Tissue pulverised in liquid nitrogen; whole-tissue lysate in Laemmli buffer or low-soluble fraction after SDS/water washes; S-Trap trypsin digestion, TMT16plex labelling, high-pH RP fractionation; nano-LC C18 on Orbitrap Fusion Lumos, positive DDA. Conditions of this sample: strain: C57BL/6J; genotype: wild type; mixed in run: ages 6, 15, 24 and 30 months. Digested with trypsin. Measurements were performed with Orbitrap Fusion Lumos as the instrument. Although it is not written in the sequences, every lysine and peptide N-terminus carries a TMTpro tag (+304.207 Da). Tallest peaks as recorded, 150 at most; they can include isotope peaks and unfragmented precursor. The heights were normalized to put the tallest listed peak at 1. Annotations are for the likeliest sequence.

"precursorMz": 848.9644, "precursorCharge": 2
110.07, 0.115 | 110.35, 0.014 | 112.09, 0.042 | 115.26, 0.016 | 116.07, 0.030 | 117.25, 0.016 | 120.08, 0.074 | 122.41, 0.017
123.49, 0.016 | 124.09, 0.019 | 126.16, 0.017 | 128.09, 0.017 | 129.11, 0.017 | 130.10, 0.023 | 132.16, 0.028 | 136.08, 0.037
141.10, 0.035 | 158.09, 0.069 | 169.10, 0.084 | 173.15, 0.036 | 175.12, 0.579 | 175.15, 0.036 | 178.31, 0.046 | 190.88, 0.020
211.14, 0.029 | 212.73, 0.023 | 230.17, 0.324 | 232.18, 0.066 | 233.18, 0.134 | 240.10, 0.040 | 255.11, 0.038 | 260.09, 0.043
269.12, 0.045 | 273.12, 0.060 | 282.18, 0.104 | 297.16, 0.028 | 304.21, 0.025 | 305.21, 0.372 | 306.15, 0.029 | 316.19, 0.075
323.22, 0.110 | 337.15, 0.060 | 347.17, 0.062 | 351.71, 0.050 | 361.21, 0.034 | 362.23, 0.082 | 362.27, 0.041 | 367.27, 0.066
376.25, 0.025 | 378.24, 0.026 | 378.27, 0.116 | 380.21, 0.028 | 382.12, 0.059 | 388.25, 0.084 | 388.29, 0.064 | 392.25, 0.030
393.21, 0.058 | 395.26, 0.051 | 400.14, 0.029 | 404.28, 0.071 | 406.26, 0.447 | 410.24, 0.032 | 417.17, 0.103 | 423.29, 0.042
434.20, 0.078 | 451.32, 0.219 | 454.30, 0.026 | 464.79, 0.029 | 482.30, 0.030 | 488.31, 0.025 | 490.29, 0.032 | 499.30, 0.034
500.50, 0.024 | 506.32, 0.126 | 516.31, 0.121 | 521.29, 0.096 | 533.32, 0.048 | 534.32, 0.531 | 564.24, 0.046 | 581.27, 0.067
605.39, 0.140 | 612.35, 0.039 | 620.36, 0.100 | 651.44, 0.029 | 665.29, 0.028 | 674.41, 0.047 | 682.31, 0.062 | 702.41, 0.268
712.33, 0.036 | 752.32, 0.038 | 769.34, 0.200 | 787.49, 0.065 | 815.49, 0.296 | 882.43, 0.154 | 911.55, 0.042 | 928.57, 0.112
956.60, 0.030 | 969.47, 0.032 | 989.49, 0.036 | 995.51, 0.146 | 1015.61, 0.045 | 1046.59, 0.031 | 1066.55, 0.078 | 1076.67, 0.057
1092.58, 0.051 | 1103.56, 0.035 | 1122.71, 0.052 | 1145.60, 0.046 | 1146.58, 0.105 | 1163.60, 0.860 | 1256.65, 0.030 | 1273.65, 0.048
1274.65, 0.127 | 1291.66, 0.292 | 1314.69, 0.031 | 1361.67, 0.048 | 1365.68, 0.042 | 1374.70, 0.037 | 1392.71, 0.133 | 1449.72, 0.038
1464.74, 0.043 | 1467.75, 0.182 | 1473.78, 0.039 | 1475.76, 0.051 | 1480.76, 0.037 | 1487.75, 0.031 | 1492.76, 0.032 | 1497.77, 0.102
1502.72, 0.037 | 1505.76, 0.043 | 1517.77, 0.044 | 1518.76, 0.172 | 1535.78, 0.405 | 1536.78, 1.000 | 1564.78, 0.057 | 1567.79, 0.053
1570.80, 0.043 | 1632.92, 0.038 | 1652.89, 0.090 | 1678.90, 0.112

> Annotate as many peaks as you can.
175.12,y1
347.17,y3
434.20,y4
581.27,y5
682.31,y6
769.34,y7
882.43,y8
995.51,y9
1066.55,y10
1163.60,y11
1291.66,y12
406.26,b1
534.32,b2
702.41,b4
815.49,b5
928.57,b6
1015.61,b7
158.09,y1-NH3
273.12,y2-NH3
417.17,y4-NH3
564.24,y5-NH3
665.29,y6-NH3
752.32,y7-NH3
1145.60,y11-H2O
1146.58,y11-NH3
1273.65,y12-H2O
516.31,b2-H2O
911.55,b6-NH3
378.27,a1
506.32,a2
674.41,a4
787.49,a5
141.10,internal PA-CO
169.10,internal PA
260.09,internal SGD
282.18,internal PAL
297.16,internal QPA
395.26,internal PALL
410.24,internal QPAL
482.30,internal PALLS
112.09,immonium R-NH3
120.08,immonium F
129.11,immonium R
305.21,intact tag

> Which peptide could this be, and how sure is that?
TQPALLSTFSGDR
Probability correct: 99%
Alternative assignments: none

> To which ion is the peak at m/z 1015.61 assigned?
For m/z 1015.61, the assignment is b7: the first 7 residues (TQPALLS), charge 1+.

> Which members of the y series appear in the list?
y1, y3, y4, y5, y6, y7, y8, y9, y10, y11 and y12.

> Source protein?
Phosphatidylinositol-glycan-specific phospholipase D (Gpld1, O70362), residues 698 to 710.

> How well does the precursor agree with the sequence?
Expected m/z 848.9631; deviation +1.5 ppm.